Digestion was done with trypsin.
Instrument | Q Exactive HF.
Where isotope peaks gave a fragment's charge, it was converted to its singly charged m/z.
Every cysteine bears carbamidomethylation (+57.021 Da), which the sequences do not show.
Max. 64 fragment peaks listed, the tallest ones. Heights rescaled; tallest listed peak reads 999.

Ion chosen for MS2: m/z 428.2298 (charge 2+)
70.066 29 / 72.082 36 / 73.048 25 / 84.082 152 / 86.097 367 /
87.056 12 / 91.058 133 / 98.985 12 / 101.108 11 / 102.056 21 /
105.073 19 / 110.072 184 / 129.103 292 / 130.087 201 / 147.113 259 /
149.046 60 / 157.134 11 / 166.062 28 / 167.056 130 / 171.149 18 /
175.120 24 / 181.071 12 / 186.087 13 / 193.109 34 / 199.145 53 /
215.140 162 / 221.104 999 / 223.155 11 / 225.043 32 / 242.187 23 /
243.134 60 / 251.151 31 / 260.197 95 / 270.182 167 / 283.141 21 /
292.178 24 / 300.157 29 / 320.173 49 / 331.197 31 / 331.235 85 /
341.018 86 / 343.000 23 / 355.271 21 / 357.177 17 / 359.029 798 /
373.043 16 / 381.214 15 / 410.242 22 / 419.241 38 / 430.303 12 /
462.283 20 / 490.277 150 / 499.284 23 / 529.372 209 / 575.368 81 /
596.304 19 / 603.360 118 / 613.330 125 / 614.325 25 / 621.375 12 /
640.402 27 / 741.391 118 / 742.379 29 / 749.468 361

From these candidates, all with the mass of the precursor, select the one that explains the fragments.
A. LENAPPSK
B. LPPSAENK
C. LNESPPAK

A; LENAPPSK. b and y ions matched: 7 for A, 2 for B and 4 for C.

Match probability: 0.90
Interpreted peaks: Imm-P (70.066), Imm-K-NH3 (84.082), Imm-L/I (86.097), Imm-N (87.056), Imm-K (101.108), Imm-E (102.056), y1-H2O (129.103), y1-NH3 (130.087), y1 (147.113), a2 (215.140), b2 (243.134), internal NAP (283.141), y3 (331.197), b3 (357.177), y4-H2O (410.242), y5 (499.284), y6-NH3 (596.304), y6 (613.330), y7 (742.379)